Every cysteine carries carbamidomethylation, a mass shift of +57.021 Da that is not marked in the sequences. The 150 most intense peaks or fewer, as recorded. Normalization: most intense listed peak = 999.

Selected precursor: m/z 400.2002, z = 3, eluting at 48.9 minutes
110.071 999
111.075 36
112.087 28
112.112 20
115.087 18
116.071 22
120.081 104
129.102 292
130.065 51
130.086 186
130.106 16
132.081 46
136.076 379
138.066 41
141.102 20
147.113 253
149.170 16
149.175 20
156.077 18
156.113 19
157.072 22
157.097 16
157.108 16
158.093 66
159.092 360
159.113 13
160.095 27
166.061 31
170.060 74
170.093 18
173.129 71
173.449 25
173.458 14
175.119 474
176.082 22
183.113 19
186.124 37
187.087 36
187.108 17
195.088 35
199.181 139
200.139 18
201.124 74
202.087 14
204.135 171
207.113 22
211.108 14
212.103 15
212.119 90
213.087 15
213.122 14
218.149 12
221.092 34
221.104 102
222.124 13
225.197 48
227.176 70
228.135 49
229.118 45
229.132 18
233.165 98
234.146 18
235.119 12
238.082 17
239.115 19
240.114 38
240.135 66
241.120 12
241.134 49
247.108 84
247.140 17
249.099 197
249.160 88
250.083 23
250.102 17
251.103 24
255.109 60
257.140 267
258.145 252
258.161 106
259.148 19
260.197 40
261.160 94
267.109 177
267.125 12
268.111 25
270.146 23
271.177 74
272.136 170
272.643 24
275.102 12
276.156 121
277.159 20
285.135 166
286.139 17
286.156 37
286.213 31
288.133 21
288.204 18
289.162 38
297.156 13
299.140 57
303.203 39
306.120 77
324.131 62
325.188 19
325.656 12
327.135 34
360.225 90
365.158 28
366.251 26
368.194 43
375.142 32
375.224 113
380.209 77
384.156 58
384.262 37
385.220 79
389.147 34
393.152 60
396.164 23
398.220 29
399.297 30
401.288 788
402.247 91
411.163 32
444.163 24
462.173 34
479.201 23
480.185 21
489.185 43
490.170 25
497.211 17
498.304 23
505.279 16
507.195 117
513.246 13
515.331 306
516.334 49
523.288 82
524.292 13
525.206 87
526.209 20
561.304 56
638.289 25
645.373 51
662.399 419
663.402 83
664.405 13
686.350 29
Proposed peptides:
1. EHGSNIWVEK	99%
Molecular formula: C53H79N15O17
Theoretical neutral mass: 1197.5778 Da
Bonds covered: 8 of 9
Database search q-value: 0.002
Protein's organism: Fusobacterium nucleatum
Fragment assignments: [(147.113, "y1+ +K"), (276.156, "y2+ +E"), (375.224, "y3+ +V"), (561.304, "y4+ +W"), (267.109, "b2+ +EH"), (324.131, "b3+ +G"), (411.163, "b4+ +S"), (525.206, "b5+ +N"), (638.289, "b6+ +I"), (129.102, "y1-H2O+"), (130.086, "y1-NH3+"), (258.145, "y2-H2O+"), (272.643, "y4-NH3++"), (249.099, "b2-H2O+"), (306.120, "b3-H2O+"), (393.152, "b4-H2O+"), (507.195, "b5-H2O+"), (239.115, "a2+"), (497.211, "a5+"), (396.164, "int HGSN"), (110.071, "H immonium"), (159.092, "W immonium"), (111.075, "H immonium isotope"), (130.106, "y1-H2O+ isotope"), (160.095, "W immonium isotope"), (250.102, "b2-H2O+ isotope"), (259.148, "y2-H2O+ isotope"), (268.111, "b2+ isotope"), (277.159, "y2+ isotope"), (526.209, "b5+ isotope")]

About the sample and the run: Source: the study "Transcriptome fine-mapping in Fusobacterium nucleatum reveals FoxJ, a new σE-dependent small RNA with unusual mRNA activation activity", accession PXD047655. Species of origin: Fusobacterium nucleatum subsp. nucleatum ATCC 23726. Sample conditions: strain: ATCC 23726; material: cells; genome: NZ_CP028109.1. The protein sample was treated with trypsin for digestion. Acquisition details: instrument Orbitrap Fusion, fragmentation HCD.